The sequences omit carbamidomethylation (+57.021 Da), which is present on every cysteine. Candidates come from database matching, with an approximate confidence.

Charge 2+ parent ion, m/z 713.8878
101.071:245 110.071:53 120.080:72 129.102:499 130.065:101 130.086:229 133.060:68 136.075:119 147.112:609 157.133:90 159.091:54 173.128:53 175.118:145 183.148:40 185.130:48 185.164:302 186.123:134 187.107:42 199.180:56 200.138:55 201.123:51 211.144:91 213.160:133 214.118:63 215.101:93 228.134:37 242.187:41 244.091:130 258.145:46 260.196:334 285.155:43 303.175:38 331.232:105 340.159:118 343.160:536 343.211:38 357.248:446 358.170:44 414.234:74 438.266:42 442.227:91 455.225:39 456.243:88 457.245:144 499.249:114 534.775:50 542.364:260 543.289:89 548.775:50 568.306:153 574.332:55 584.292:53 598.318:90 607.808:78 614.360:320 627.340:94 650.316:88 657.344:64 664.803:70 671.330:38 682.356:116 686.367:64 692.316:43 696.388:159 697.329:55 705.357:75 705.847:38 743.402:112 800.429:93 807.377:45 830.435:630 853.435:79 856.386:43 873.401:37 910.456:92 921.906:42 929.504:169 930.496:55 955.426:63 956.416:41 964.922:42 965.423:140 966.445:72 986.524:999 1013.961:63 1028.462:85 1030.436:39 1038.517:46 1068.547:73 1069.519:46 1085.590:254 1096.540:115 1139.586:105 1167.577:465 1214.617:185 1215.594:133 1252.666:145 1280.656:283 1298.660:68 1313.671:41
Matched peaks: [(147.112, "y1 +K"), (260.196, "y2 +L"), (331.232, "y3 +A"), (574.332, "y5 +GW"), (800.429, "y7 +PE"), (543.289, "y9++ +ER"), (1214.617, "y10 +E"), (607.808, "y10++"), (1313.671, "y11 +V"), (657.344, "y11++"), (213.160, "b2 +IV"), (627.340, "b5 +EER"), (853.435, "b7 +PE"), (910.456, "b8 +G"), (1096.540, "b9 +W"), (548.775, "b9++"), (1167.577, "b10 +A"), (584.292, "b10++"), (1280.656, "b11 +L"), (129.102, "y1-H2O"), (130.086, "y1-NH3"), (242.187, "y2-H2O"), (1068.547, "y9-NH3"), (534.775, "y9-NH3++"), (185.164, "a2"), (1139.586, "a10"), (1252.666, "a11"), (159.091, "imm W")]
Potential peptides:
* IVEERPEGWALK [0.99]
Chemical formula: C65H103N17O19 | Theoretical neutral mass: 1425.7616 Da | Error: -0.4 ppm | Backbone bonds with an ion: 9 of 11 | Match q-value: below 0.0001 | Measured neutral mass: 1425.761 Da | Order not fixed by the main ion series: E4-R5, P6-E7
Likely co-fragmented peptide: VDQVGVSEPTIQR [z=2] - y1 175.118, b2 215.101, y2 303.175, b3 343.160, b4 442.227, b5 499.249, b6 598.318, y5 614.360, y6 743.402, y7 830.435, y8 929.504, y9 986.524, y10 1085.590

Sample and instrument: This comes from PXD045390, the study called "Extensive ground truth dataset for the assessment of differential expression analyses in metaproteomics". Digestion enzyme: trypsin. Instrument: Orbitrap Exploris 480; fragmentation: HCD.